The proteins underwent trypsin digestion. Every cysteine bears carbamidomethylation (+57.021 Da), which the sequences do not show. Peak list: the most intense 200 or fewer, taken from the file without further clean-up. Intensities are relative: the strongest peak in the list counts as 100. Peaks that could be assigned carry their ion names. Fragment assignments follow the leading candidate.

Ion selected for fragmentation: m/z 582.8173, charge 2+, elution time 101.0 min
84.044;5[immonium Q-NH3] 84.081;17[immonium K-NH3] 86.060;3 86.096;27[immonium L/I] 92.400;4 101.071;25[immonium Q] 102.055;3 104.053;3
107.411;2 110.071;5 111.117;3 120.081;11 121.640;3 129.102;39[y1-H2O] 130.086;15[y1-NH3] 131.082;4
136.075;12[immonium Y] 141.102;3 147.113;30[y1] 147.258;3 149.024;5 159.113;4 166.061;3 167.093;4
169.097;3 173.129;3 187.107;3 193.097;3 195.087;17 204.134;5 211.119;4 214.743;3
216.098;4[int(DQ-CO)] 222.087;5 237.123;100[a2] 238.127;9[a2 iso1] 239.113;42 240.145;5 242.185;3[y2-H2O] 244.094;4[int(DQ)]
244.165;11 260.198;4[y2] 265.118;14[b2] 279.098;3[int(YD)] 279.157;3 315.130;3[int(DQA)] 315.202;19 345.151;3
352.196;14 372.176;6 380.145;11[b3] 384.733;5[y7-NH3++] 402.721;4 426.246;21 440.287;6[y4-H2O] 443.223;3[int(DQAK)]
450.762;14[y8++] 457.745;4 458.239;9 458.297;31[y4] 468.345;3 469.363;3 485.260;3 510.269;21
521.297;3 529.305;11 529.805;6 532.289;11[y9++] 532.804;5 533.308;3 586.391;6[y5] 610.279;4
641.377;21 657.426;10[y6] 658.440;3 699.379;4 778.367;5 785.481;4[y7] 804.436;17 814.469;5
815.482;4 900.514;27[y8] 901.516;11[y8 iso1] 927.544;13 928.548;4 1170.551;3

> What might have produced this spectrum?
TYDQAKPTIK (confidence 0.99)

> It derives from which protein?
Peptidylprolyl isomerase CBF2 (cbf2, A0A1Q2RQU5, Helicobacter pylori), residues 261 to 270 (other genes whose proteins hold it: 3).

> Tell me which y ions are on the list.
y1, y2, y4, y5, y6, y7, y8 and y9.

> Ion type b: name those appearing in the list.
b2 and b3.

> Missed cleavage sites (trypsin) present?
No missed sites.